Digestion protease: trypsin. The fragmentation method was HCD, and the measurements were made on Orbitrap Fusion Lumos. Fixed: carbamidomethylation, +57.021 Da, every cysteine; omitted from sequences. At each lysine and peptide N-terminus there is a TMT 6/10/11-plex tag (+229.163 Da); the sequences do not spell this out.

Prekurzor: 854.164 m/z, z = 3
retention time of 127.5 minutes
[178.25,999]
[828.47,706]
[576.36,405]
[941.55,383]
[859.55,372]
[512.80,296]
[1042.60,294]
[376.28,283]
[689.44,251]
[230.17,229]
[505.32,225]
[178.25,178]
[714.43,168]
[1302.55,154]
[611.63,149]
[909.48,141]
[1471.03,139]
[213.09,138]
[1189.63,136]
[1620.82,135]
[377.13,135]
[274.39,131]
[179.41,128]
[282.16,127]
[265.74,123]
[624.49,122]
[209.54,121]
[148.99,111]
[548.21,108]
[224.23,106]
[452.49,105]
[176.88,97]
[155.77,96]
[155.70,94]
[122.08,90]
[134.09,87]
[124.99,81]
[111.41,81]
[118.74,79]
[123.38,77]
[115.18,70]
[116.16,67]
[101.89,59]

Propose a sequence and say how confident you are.
1. LIEENITM[+15.9949]IGQTLGLIAEK (99%)

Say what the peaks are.
mz,ion
376.28,y1 +K
505.32,y2 +E
576.36,y3 +A
689.44,y4 +I
859.55,y6 +GL
714.43,b4
828.47,b5 +N
941.55,b6 +I
1042.60,b7 +T
1189.63,b8 +M[+15.9949]
230.17,cleaved tag

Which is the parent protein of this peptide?
Uncharacterized protein (Dhaf_3172, B8G1E2), residues 12 to 30.

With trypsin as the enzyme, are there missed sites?
Missed cleavages: none.

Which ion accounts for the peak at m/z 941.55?
The signal at m/z 941.55 is annotated b6: the first 6 residues (LIEENI), charge 1+.